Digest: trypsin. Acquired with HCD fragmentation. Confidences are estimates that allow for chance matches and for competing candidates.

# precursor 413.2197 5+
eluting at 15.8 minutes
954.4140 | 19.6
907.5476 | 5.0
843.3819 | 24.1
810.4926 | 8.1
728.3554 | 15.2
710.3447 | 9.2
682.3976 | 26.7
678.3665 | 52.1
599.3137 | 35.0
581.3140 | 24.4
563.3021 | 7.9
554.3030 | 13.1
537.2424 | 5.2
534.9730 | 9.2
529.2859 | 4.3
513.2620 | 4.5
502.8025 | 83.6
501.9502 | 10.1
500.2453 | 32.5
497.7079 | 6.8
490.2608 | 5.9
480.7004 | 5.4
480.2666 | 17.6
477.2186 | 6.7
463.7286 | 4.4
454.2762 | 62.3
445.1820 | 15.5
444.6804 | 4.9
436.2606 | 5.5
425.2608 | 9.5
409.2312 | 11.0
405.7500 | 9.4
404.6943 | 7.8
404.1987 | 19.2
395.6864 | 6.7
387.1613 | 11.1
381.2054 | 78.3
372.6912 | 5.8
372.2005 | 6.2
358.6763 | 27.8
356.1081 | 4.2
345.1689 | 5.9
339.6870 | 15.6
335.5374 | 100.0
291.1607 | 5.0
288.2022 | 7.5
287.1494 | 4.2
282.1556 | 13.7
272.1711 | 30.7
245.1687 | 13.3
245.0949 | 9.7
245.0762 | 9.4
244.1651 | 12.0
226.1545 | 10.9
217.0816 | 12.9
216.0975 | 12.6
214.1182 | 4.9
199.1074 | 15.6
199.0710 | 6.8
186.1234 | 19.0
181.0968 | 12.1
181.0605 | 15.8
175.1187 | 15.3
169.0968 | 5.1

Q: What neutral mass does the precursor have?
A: The calculation (m/z − 1.00728) × 5 returns 2061.062 Da.

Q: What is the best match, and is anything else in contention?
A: SQDEVLRDDPPKKEHLR
Assignment confidence: 99%

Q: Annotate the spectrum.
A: 175.12 = y1, 199.07 = b2-NH3, 216.10 = b2, 288.20 = y2, 335.54 = y8+++, 387.16 = internal-RDD, 405.75 = y6++, 425.26 = y3, 454.28 = y7++, 500.25 = internal-LRDD, 501.95 = y12+++, 502.80 = y8++, 534.97 = y13+++, 554.30 = y4, 682.40 = y5, 810.49 = y6, 907.55 = y7

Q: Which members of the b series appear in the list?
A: b2.

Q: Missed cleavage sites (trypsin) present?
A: 3, namely after R7, K12 and K13.

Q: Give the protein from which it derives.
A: CWF19-like protein 2 (CWF19L2, Q2TBE0), residues 454 to 470.